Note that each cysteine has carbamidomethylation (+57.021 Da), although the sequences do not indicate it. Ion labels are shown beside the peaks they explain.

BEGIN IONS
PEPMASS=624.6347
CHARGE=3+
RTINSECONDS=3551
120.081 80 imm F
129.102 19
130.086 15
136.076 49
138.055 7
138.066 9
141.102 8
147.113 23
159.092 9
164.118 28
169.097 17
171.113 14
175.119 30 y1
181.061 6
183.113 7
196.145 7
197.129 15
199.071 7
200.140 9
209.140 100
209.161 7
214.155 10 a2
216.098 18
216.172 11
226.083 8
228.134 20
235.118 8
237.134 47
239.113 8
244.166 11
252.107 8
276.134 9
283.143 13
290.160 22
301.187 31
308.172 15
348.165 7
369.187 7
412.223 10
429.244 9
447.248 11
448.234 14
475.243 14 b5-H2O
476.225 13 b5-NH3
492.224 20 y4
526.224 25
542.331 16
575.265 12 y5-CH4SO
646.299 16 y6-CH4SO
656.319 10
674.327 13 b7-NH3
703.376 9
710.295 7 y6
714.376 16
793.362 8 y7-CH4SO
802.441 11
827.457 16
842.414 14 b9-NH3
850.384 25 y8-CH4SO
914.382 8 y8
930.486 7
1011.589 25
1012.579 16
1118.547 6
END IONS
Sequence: QLGGHPTPAVGFAM[Oxidation]GMER
Match probability: 0.60
Measured neutral mass: 1870.882 Da
Likely also present: HVAILGDLQGPK/2 at m/z 624.36, with 147.113 is y1 | 237.134 is b2 | 244.166 is y2 | 301.187 is y3 | 308.172 is b3 | 429.244 is y4 | 542.331 is y5 | 714.376 is y7 | 827.457 is y8 | 1011.589 is y10

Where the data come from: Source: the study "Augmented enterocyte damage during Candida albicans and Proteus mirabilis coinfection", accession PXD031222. Organisms in this study: Candida albicans and Proteus mirabilis HI4320. Enzyme used for proteolysis: trypsin. Acquired on Q Exactive HF.